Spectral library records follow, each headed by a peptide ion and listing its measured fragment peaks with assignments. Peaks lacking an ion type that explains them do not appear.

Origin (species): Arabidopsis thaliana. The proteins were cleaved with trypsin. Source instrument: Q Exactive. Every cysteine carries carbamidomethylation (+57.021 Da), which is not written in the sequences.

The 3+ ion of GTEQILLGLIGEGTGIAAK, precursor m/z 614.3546
511.260 5 b5-H2O
529.265 7 b5
560.342 6 y6
617.364 32 y7
624.336 4 b6-H2O
642.347 8 b6
728.390 3 y8-H2O
737.421 2 b7-H2O
746.411 17 y8
755.436 3 b7
785.417 9 y9-H2O
794.443 13 b8-H2O
803.429 100 y9
812.456 25 b8
907.528 8 b9-H2O
916.510 23 y10
925.536 15 b9
1086.623 8 y12
Confidence: 99%

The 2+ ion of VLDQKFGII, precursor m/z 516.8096
577.374 30 y5
705.435 30 y6
788.431 31 b7
802.447 33 y7-H2O
820.460 100 y7
933.542 31 y8
Confidence: 99%